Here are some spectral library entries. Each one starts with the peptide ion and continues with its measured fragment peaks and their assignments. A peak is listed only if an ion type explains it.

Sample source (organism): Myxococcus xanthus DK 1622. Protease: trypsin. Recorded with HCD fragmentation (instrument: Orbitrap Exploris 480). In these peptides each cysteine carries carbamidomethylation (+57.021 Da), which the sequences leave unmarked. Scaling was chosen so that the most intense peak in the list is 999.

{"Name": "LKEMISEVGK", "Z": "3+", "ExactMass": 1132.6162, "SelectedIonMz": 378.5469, "mz": [632.3659,615.3586,519.2783,510.7741,502.2691,501.2693,474.2741,432.2459,414.2351,389.1861,373.1725,372.5412,371.2278,353.2180,316.1532,303.2033,286.1403,268.1294,261.0917,260.1422], "intensity": [87,66,999,121,424,94,58,264,178,75,35,37,123,49,43,589,58,37,41,86], "annotation": ["y6","b5","y5","y9++","b4","y5-H2O","a4","y4","y4-H2O","internal KEM","internal SEVG","prec-H2O+++","b3","b3-H2O","internal SEV","y3","internal EVG","internal EVG-H2O","internal EM","y5++"]}
Certainty: 99%

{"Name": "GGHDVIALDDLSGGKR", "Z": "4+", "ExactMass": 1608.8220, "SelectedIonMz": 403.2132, "mz": [847.4276,732.4000,650.3245,622.3558,617.3730,579.2880,516.2777,504.2893,480.7594,466.2044,424.2171,417.2568,367.1381,366.7037,344.1449,309.1901,253.0943,252.6490,252.1107], "intensity": [581,322,262,537,322,253,405,999,487,591,887,350,447,233,238,184,80,75,84], "annotation": ["y8","y7","b7","y12++","y6","b6","y10++","y5","y9++","b5","y8++","y4","b4","y7++","internal LDD","y6++","internal HD","y5++","b3"]}
Certainty: 99%